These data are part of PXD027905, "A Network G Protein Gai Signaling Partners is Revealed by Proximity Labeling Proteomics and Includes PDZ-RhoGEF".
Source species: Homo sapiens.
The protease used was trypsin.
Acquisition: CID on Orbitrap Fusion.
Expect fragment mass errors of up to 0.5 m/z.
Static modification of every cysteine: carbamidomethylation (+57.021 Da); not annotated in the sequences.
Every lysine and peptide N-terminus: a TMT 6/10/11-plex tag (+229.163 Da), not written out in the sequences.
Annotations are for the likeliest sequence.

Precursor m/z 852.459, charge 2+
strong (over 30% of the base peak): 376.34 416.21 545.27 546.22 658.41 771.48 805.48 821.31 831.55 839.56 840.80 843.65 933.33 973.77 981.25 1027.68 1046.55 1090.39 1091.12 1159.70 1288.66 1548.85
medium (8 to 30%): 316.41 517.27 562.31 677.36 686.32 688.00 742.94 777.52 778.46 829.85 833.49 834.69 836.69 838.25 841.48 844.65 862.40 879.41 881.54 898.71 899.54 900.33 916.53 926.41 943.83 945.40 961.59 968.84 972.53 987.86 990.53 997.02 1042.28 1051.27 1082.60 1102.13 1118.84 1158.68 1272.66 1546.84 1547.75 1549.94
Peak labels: y6 677.36 | y7 805.48 | y8 933.33 | y9 1046.55 | y10 1159.70 | y11 1288.66 | b1 416.21 | b2 545.27 | b3 658.41 | b4 771.48 | b5 899.54 | b6 1027.68 | b7 1158.68 | b8 1272.66 | y8-NH3 916.53 | b5-H2O 881.54 | a2 517.27 | precursor-H2O(2+) 843.65
Ranking:
#1 WELLQQMNVGTR	confident
PTMs: only the fixed ones; Molecular formula: C72[13C]4H123N20[15N]O21S; Monoisotopic mass: 1702.9028 Da; Explained intensity: 40%; Backbone bonds with an ion: 8 of 11; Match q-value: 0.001; Protein match: Keratin, type II cytoskeletal 2 epidermal (KRT2, P35908); Residues: 210-221; Order taken from the database: V9-R12